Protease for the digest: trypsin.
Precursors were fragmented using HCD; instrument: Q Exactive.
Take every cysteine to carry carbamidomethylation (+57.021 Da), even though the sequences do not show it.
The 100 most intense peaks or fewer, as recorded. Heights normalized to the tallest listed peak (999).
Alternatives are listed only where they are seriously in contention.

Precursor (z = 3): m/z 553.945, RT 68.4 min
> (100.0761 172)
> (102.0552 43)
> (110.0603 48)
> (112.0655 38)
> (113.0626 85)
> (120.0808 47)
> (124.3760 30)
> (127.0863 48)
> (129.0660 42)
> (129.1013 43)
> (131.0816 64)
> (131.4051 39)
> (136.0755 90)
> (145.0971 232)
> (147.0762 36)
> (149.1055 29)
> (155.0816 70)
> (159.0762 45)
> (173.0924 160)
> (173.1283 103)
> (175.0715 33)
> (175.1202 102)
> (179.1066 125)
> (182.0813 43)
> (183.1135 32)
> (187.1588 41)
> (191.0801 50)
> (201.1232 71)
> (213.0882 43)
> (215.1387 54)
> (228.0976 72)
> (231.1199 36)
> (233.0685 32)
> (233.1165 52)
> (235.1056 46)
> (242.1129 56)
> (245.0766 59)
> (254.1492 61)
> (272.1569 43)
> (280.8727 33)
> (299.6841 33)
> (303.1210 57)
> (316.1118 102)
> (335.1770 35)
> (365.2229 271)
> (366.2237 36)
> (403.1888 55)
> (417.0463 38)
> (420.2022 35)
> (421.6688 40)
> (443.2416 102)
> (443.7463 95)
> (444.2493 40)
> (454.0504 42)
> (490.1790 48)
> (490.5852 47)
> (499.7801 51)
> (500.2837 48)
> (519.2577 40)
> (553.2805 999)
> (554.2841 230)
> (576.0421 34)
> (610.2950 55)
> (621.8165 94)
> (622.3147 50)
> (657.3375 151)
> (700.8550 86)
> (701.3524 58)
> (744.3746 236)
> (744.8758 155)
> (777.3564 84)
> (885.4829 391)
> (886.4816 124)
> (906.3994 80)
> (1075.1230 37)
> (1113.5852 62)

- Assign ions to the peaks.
  * 175.1202 = y1+ +R
* 885.4829 = y7+
* 443.2416 = y7++
* 499.7801 = y8++ +I
* 1113.5852 = y9+ +D
* 621.8165 = y10++ +E
* 657.3375 = y11++ +A
* 700.8550 = y12++ +S
* 744.3746 = y13++ +S
* 173.0924 = b2+ +AT
* 155.0816 = b2-H2O+
* 242.1129 = b3-H2O+
* 145.0971 = a2+
* 316.1118 = internal AED
* 102.0552 = E immonium
* 443.7463 = y7++ iso1
* 444.2493 = y7++ iso2
* 500.2837 = y8++ iso1
* 622.3147 = y10++ iso1
* 701.3524 = y12++ iso1
* 744.8758 = y13++ iso1
* 886.4816 = y7+ iso1

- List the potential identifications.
  #1 ATSSAEDIPNKELER	0.99

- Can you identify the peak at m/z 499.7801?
  The ion y8++ gives the peak at m/z 499.7801; it corresponds to the last 8 residues (IPNKELER), charge 2+.

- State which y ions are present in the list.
  y1, y7, y8, y9, y10, y11, y12 and y13.

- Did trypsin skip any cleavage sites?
  1, namely after K11.